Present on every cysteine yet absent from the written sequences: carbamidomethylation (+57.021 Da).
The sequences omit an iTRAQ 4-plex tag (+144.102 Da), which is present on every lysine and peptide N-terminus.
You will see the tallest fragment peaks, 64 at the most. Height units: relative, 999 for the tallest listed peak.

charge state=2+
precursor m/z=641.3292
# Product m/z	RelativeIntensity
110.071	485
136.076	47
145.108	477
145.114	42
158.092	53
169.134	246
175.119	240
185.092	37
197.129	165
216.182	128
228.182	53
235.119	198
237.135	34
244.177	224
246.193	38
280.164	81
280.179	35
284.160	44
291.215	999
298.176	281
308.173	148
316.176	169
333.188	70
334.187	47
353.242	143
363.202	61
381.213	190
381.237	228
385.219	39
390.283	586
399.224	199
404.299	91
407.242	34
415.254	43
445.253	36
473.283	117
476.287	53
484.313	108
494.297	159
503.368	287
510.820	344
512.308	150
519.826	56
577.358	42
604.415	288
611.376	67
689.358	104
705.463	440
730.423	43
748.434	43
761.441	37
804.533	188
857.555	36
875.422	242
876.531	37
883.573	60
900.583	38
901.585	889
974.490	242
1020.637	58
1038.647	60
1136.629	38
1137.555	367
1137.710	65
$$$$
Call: YVGESEANIR - probable
Mods: only the fixed ones; Elemental formula: C52[13C]3H88N15[15N]O19; Calculated monoisotopic mass: 1280.6483 Da; Intensity explained: 17%; Bond coverage: 5 of 9; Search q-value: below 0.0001; Protein match: Vesicle-fusing ATPase (Nsf, P46460); Location: 294-303; Observed mass: 1280.644 Da; Order taken from the database: G3-E4, S5-E6, A7-I9
Matched peaks:
136.076: immonium Y
145.108: tag ion
158.092: y1-NH3
175.119: y1
280.179: a1
308.173: b1
385.219: y3-NH3
407.242: b2
473.283: y4
689.358: y6
875.422: y8
974.490: y9

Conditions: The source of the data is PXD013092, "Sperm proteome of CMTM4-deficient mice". Organism(s): Mus musculus. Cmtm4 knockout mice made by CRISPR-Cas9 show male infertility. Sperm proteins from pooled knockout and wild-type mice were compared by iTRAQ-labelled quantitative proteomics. Sample conditions: material: sperm; itraq mix: Cmtm4 knockout and wild type. Digestion was done with trypsin. These spectra were measured on Q Exactive.